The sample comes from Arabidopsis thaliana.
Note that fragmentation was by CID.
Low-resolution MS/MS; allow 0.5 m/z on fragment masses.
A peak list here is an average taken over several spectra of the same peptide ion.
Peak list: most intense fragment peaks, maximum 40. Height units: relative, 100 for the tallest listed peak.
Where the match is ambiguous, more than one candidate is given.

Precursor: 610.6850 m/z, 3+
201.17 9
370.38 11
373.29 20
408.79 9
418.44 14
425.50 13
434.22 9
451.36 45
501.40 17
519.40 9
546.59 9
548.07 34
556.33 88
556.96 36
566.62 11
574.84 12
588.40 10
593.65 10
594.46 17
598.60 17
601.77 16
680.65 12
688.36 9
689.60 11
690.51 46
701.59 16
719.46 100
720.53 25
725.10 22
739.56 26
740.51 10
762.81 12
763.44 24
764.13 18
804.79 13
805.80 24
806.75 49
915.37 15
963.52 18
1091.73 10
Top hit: (+304.21)-LTSLPFQQC(+57.02)K(+304.21)
How sure: almost certain
PTMs: an iTRAQ 8-plex tag on the N-terminus, carbamidomethylation on C9 and an iTRAQ 8-plex tag on K10 | Formula: C68[13C]14H136N20[15N]2O22S | Intensity explained: 54% | From protein: Nuclear transport factor 2B (NTF2B, Q9C7F5) | Species: Arabidopsis thaliana | Order taken from the database: S3-L4, Q8-C9
Annotation:
370.38: y3++
408.79: b5++
418.44: b1
434.22: y4++ or y1-NH3
451.36: y1
501.40: b2-H2O
519.40: b2
546.59: b7++
556.33: y6++
588.40: b3-H2O
690.51: b9++
701.59: b4-H2O
719.46: b4
720.53: b4 isotope
739.56: y3
740.51: y3 isotope
963.52: b6
1091.73: b7